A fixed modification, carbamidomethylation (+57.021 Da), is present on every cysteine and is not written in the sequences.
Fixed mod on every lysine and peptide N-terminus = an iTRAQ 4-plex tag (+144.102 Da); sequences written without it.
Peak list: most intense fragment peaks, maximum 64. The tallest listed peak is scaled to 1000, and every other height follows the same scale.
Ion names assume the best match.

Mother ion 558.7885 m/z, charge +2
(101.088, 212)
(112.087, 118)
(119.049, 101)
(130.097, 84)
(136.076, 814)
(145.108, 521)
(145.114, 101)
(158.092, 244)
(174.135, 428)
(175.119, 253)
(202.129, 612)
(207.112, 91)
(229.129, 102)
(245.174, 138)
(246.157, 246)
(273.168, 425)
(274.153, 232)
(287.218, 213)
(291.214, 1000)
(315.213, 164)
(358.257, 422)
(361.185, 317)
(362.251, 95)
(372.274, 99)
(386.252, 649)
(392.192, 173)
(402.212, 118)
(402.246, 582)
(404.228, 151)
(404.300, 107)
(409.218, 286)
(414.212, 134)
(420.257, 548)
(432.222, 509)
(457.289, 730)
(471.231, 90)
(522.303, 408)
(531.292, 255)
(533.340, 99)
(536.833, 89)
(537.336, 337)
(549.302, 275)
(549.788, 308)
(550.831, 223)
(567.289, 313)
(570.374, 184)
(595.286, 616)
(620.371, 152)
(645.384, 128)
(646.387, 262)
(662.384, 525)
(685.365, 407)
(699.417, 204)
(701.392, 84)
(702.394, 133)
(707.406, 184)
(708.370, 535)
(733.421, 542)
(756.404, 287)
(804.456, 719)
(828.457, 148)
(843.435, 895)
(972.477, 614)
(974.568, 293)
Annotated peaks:
112.087 immonium R-NH3
136.076 immonium Y
145.108 cleaved tag
158.092 y1-NH3
175.119 y1
229.129 y2-NH3
246.157 y2
274.153 b1
361.185 b2
392.192 y3-NH3
404.228 a3
409.218 y3
414.212 b3-H2O
432.222 b3
522.303 y4
549.788 precursor-H2O++
567.289 a4
595.286 b4
685.365 y5
708.370 b5
756.404 y6
843.435 y7
Peptide: ESAYLYAR - very strong
Modified residues: only the fixed ones; Formula: C48[13C]3H77N12[15N]O15; Theoretical neutral mass: 1115.5733 Da; Intensity explained: 39%; Backbone bonds with an ion: 7 of 7; Source protein: Mimecan (OGN, P20774); Species: Homo sapiens

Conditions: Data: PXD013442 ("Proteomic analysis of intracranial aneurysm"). The material is from Homo sapiens. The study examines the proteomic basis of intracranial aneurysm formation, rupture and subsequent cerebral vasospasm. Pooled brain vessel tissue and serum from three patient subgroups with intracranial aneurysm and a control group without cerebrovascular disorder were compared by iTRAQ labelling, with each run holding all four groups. Sample details: material: brain vessel tissue; groups in itraq mix: control and three intracranial aneurysm subgroups (pooled). Digestion enzyme: trypsin. The peptide ions were fragmented by HCD; the mass spectrometer was LTQ Orbitrap.